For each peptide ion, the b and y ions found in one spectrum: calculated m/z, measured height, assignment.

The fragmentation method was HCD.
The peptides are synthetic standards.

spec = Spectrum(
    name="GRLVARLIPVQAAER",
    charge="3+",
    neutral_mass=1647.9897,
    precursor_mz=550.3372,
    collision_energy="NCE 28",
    data={175.119: (64, "y1"), 214.130: (14, "b2"), 327.214: (37, "b3"), 375.199: (5, "y3"), 383.756: (11, "b7^2"), 385.711: (37, "y7^2"), 440.298: (21, "b8^2"), 446.236: (8, "y4"), 538.359: (10, "b10^2"), 574.294: (18, "y5"), 602.388: (11, "b11^2"), 612.365: (6, "y11^2"), 637.906: (14, "b12^2"), 661.899: (10, "y12^2"), 673.425: (28, "b13^2"), 718.441: (48, "y13^2"), 737.946: (100, "b14^2"), 770.416: (69, "y7"), 996.584: (12, "y9")}
)

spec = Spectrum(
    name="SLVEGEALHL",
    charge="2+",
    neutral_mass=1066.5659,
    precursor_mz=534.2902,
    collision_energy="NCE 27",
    data={132.102: (6, "y1"), 201.123: (100, "b2"), 269.161: (24, "y2"), 300.192: (27, "b3"), 382.245: (5, "y3"), 429.234: (7, "b4"), 434.232: (30, "y8^2"), 453.282: (8, "y4"), 582.325: (6, "y5"), 639.346: (72, "y6"), 768.389: (100, "y7"), 867.457: (95, "y8")}
)

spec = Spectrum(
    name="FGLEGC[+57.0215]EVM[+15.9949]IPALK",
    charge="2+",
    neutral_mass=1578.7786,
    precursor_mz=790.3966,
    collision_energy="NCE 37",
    data={147.113: (10, "y1"), 205.097: (31, "b2"), 260.197: (19, "y2"), 318.181: (10, "b3"), 331.234: (7, "y3"), 428.287: (100, "y4"), 447.224: (2, "b4"), 538.778: (1, "y9^2"), 541.371: (10, "y5"), 688.406: (9, "y6"), 787.475: (7, "y7"), 793.319: (1, "b7"), 892.387: (1, "b8"), 916.517: (6, "y8"), 1039.422: (1, "b9"), 1076.548: (3, "y9"), 1133.569: (9, "y10"), 1262.612: (3, "y11")}
)

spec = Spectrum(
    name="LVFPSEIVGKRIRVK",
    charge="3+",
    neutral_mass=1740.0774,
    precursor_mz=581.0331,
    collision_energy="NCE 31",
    data={147.113: (8, "y1"), 213.160: (31, "b2"), 246.181: (2, "y2"), 360.228: (3, "b3"), 534.872: (3, "y9^2"), 599.393: (2, "y10^2"), 642.909: (19, "y11^2"), 691.436: (100, "y12^2"), 764.970: (88, "y13^2"), 814.504: (10, "y14^2")}
)

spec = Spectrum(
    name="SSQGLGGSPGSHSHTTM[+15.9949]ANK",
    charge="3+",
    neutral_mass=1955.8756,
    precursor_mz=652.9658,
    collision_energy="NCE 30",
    data={147.113: (4, "y1"), 175.071: (6, "b2"), 303.130: (3, "b3"), 360.151: (17, "b4"), 473.235: (5, "b5"), 642.294: (38, "y12^2"), 685.810: (6, "y13^2"), 714.320: (14, "y14^2"), 742.831: (100, "y15^2"), 799.373: (20, "y16^2"), 827.884: (61, "y17^2"), 828.385: (46, "b10"), 891.913: (4, "y18^2")}
)

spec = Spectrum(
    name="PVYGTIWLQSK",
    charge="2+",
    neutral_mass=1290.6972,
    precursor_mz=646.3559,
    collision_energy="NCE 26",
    data={147.113: (32, "y1"), 197.128: (100, "b2"), 234.145: (22, "y2"), 360.192: (19, "b3"), 362.203: (11, "y3"), 417.213: (12, "b4"), 475.287: (14, "y4"), 518.261: (7, "b5"), 548.295: (8, "y9^2"), 631.345: (8, "b6"), 661.367: (26, "y5"), 817.424: (10, "b7"), 875.499: (13, "y7"), 932.520: (33, "y8"), 1095.583: (88, "y9"), 1194.652: (13, "y10")}
)

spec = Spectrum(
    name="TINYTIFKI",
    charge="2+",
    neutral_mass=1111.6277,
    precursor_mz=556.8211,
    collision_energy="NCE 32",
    data={132.102: (5, "y1"), 215.139: (62, "b2"), 260.197: (46, "y2"), 329.182: (20, "b3"), 407.265: (41, "y3"), 492.245: (18, "b4"), 520.349: (16, "y4"), 593.293: (3, "b5"), 621.397: (24, "y5"), 784.460: (18, "y6"), 898.503: (100, "y7"), 1011.587: (3, "y8")}
)

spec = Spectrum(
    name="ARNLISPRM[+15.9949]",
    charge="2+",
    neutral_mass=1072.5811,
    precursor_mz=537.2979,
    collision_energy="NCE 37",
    data={166.053: (35, "y1"), 228.146: (22, "b2"), 328.198: (5, "b6^2"), 342.188: (14, "b3"), 419.207: (10, "y3"), 454.775: (60, "b8^2"), 455.272: (55, "b4"), 506.239: (24, "y4"), 568.357: (61, "b5"), 619.323: (20, "y5"), 655.389: (100, "b6"), 732.407: (10, "y6"), 752.441: (6, "b7"), 846.450: (15, "y7"), 908.542: (2, "b8")}
)

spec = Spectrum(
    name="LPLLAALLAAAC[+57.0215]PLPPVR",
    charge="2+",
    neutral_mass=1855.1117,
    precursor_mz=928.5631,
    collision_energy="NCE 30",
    data={175.119: (25, "y1"), 211.144: (62, "b2"), 324.228: (60, "b3"), 437.312: (10, "b4"), 468.293: (48, "y4"), 508.349: (22, "b5"), 579.386: (73, "b6"), 678.430: (33, "y6"), 692.471: (51, "b7"), 838.460: (40, "y7"), 909.497: (43, "y8"), 980.535: (64, "y9"), 1051.572: (100, "y10"), 1164.656: (82, "y11"), 1277.740: (31, "y12"), 1348.777: (37, "y13"), 1419.814: (36, "y14")}
)

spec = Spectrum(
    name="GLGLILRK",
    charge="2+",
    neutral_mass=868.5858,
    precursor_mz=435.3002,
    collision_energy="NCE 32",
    data={147.113: (29, "y1"), 171.113: (28, "b2"), 228.134: (25, "b3"), 265.195: (6, "y4^2"), 303.214: (6, "y2"), 321.737: (6, "y5^2"), 341.218: (6, "b4"), 350.247: (24, "y6^2"), 406.789: (4, "y7^2"), 416.298: (28, "y3"), 529.382: (58, "y4"), 642.466: (13, "y5"), 699.488: (100, "y6")}
)